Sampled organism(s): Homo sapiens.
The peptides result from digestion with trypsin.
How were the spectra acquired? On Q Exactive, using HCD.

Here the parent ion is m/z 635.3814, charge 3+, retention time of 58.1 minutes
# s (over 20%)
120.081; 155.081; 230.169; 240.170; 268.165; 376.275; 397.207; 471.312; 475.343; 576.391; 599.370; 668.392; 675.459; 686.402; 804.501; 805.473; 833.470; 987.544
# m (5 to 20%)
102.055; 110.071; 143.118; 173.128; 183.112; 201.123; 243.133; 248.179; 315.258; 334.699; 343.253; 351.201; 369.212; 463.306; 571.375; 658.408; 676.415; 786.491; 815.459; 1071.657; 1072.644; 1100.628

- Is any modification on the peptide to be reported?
  Yes, it bears a TMT 6/10/11-plex tag on the N-terminus and a TMT 6/10/11-plex tag on K13.

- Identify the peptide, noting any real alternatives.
  (tmt)-LQQSFPGIEVTVK(tmt)
ID confidence: 99%
Lower-ranked matches: none

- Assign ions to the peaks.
  376.275 y1 | 475.343 y2 | 576.391 y3 | 675.459 y4 | 804.501 y5 | 1071.657 y8 | 343.253 b1 | 471.312 b2 | 599.370 b3 | 686.402 b4 | 833.470 b5 | 987.544 b7 | 1100.628 b8 | 786.491 y5-H2O | 668.392 b4-H2O | 815.459 b5-H2O | 315.258 a1 | 571.375 a3 | 658.408 a4 | 805.473 a5 | 155.081 internal PG | 173.128 internal VT-CO | 183.112 internal VT-H2O | 201.123 internal VT | 243.133 internal IE | 268.165 internal PGI | 397.207 internal PGIE | 102.055 imm. E | 120.081 imm. F | 230.169 cleaved tag

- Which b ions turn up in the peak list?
  b1, b2, b3, b4, b5, b7 and b8.

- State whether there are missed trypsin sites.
  Missed sites: 0.

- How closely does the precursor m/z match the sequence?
  theoretical_mz=635.3801; error=+2.1 ppm.